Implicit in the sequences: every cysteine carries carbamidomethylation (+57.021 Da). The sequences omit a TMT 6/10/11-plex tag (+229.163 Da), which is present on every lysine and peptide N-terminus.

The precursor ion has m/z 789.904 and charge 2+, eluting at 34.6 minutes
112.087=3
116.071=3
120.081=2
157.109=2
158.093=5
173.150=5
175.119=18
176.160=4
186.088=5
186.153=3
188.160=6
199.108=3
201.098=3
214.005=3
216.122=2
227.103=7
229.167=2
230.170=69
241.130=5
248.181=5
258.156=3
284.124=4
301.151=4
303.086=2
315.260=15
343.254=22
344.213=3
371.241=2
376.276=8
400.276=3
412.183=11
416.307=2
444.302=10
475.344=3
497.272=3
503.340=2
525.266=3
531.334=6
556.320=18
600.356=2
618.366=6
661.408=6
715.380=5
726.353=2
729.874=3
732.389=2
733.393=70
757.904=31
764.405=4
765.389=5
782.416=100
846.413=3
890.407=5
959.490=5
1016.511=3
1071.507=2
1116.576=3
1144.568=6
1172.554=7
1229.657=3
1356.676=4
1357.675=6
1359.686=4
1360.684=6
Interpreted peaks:
| m/z | ion |
|---|---|
| 175.119 | y1 +R |
| 846.413 | y7 |
| 343.254 | b1 +L |
| 444.302 | b2 +T |
| 531.334 | b3 +S |
| 618.366 | b4 +S |
| 733.393 | b5 +D |
| 959.490 | b7 +PE |
| 1016.511 | b8 +G |
| 1144.568 | b9 +Q |
| 157.109 | y1-H2O |
| 158.093 | y1-NH3 |
| 258.156 | y2-CH4SO |
| 371.241 | y3-CH4SO |
| 556.320 | y5-CH4SO |
| 782.416 | y7-CH4SO |
| 1071.507 | y10-CH4SO |
| 1172.554 | y11-CH4SO |
| 600.356 | b4-H2O |
| 715.380 | b5-H2O |
| 315.260 | a1 |
| 416.307 | a2 |
| 503.340 | a3 |
| 1116.576 | a9 |
| 757.904 | precursor-CH4SO(2+) |
| 284.124 | int(PEG) |
| 412.183 | int(PEGQ) |
| 525.266 | int(PEGQI) |
| 112.087 | imm R-NH3 |
| 230.170 | intact tag |
Peptide call: LTSSDPEGQIM(ox)R
Posterior probability: 0.99
Modifications: oxidation on M11 | Calculated mass: 1577.7922 Da | Bonds covered: 9 of 11 | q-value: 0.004 | Precursor neutral mass: 1577.793 Da | Residues the ladder does not order: P6-E7, I10-M11

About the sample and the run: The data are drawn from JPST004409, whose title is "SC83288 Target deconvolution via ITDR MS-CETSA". The sample was taken from Plasmodium falciparum. Live parasite cells treated with SC83288 dose series or DMSO, heat challenged, soluble proteins digested, TMT labelled (DMSO TMT131, highest dose TMT126), pooled, high-pH reversed-phase fractionated into 20 fractions, analysed on Q Exactive. Experimental condition: run type: fraction series; material: live cells; treatment: SC83288 dose series and vehicle (DMSO); thermal challenge temperature: 37 °C; TMT channels: 10-point SC83288 concentration range and DMSO; fraction: 8. The digesting enzyme was trypsin. Spectra were recorded on Q Exactive using HCD fragmentation.